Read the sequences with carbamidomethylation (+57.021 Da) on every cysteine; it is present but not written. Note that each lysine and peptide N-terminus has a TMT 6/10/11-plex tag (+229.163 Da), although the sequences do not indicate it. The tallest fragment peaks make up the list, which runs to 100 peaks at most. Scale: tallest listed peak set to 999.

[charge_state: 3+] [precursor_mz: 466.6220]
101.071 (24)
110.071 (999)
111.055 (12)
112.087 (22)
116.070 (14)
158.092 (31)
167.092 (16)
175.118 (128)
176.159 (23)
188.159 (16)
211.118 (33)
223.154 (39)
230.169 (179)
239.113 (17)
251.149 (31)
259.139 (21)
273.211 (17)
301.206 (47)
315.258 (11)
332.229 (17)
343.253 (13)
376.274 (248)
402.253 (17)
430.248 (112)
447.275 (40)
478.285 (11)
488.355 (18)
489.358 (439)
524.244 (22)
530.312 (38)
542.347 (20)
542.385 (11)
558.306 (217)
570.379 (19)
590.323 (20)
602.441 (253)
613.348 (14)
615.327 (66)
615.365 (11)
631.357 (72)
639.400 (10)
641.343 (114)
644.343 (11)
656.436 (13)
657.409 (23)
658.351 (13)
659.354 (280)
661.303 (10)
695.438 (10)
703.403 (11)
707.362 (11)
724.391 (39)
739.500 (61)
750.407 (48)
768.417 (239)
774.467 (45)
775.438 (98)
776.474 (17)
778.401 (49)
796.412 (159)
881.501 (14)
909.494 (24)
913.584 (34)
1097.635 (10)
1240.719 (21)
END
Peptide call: AEQTHLLK
Posterior probability: 99%
PTMs: only the fixed ones
Formula: C57[13C]8H110N14[15N]2O17
Calculated monoisotopic mass: 1396.8444 Da
Error: -0.2 ppm
Share of listed intensity explained: 79%
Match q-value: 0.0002
Source protein: Nuclear pore complex protein Nup155 (NEMVEDRAFT_v1g142315, A7T1X3)
Protein's organism: Nematostella vectensis
Neutral mass: 1396.844 Da
Peak assignments: 376.274 = y1, 489.358 = y2, 602.441 = y3, 739.500 = y4, 301.206 = b1, 430.248 = b2, 558.306 = b3, 659.354 = b4, 796.412 = b5, 909.494 = b6, 641.343 = b4-H2O, 778.401 = b5-H2O, 273.211 = a1, 402.253 = a2, 530.312 = a3, 631.357 = a4, 768.417 = a5, 881.501 = a6, 211.118 = internal TH-CO, 223.154 = internal HL-CO, 239.113 = internal TH, 251.149 = internal HL, 101.071 = imm(Q), 110.071 = imm(H), 230.169 = whole tag

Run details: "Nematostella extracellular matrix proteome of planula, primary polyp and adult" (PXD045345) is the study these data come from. The sample under study is from Nematostella vectensis. Conditions of this sample: material: decellularized mesoglea (extracellular matrix). Protease for the digest: trypsin. Tandem mass spectra were obtained on Q Exactive.